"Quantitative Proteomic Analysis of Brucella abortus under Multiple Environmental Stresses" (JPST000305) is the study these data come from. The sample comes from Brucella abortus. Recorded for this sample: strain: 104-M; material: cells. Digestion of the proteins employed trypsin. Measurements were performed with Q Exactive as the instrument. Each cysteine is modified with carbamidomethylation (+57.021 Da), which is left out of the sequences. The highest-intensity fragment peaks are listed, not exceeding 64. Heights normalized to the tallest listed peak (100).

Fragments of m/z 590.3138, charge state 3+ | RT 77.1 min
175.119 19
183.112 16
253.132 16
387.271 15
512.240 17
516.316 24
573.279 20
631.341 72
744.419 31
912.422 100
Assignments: b7 at 912.422, y5 at 631.341, y6 at 744.419, y4 at 516.316, y1 at 175.119, y3 at 387.271
Best hit: ERPEVWDILDEVIR 99%
Calculated mass: 1767.9155 Da
Error: +2.3 ppm
Intensity explained: 79%
Cleavages seen: 6 of 13
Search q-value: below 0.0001
Species: Brucella abortus
Precursor neutral mass: 1767.920 Da